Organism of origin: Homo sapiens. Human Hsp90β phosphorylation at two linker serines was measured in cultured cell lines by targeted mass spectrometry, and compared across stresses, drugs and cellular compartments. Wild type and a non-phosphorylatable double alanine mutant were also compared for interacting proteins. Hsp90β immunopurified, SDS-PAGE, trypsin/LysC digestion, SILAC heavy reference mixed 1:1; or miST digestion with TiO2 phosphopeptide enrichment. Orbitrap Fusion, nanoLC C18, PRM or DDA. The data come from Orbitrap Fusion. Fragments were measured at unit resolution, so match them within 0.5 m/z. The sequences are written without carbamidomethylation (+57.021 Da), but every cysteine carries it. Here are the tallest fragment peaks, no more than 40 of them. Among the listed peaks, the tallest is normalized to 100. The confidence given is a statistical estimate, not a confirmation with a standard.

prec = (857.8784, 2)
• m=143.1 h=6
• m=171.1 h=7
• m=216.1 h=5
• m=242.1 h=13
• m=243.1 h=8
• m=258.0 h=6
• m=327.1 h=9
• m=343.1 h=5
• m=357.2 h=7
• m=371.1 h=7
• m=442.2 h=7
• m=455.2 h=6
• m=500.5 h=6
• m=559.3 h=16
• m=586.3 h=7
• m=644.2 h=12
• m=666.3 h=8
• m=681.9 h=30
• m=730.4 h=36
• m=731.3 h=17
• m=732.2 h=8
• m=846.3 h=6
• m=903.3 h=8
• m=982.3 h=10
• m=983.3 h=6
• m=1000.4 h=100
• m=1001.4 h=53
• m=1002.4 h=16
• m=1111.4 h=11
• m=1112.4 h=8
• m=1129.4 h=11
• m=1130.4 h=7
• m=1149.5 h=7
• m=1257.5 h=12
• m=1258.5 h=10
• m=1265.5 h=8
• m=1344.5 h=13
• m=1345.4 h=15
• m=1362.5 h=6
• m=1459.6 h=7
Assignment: AGLESGAEPGDGDSDTTK(+8.01)
Estimated confidence: 0.99
Elemental formula: C61[13C]6H107N17[15N]2O33; Calculated monoisotopic mass: 1713.7421 Da; Precursor error: +0.1 ppm; Explained intensity: 62%; Species: Homo sapiens; Measured neutral mass: 1713.742 Da; Residues the ladder does not order: A1-L3, G6-A7, G12-D13, S14-D15, T17-K18
Matched peaks: 1000.4 -> y10 | 1001.4 -> y10 M+1 | 731.3 -> y7 | 559.3 -> y5 | 1344.5 -> y14 | 242.1 -> b3 | 1257.5 -> y13 | 1111.4 -> y11-H2O | 1129.4 -> y11 | 1258.5 -> y13 M+1 | 982.3 -> y10-H2O | 732.2 -> y7 M+1 | 903.3 -> y9 | 1459.6 -> b16 | 371.1 -> b4 | 357.2 -> y3 | 1130.4 -> y11 M+1 | 586.3 -> b7 | 455.2 -> y4-NH3 | 846.3 -> y8 | 343.1 -> a4